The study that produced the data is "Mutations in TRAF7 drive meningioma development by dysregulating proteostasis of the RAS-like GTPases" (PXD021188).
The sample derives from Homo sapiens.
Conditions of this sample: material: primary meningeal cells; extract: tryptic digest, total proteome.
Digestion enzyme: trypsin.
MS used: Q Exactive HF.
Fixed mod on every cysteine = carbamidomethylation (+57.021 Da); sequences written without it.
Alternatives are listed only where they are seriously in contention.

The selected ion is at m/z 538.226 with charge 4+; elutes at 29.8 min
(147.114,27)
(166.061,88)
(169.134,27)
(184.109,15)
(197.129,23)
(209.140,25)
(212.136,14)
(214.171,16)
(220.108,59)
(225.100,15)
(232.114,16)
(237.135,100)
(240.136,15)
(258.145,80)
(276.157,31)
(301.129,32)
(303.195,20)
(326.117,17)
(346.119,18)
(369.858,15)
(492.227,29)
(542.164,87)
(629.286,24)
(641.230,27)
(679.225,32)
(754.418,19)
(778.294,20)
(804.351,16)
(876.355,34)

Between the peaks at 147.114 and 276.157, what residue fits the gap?
The difference is 129.043, which corresponds to glutamate (E), residue mass 129.043.

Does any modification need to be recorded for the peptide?
Modifications to report: none.

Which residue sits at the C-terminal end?
Lysine [K].

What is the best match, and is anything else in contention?
VHECDHPVYHSCHSEEK (prob. 99%)

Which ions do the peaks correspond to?
147.114,y1
169.134,internal-PV-CO
197.129,internal-PV
209.140,a2
225.100,internal-HS
237.135,b2
258.145,y2-H2O
276.157,y2
301.129,internal-YH
492.227,y4
542.164,internal-HECD
629.286,y5
641.230,b5
778.294,b6
876.355,y7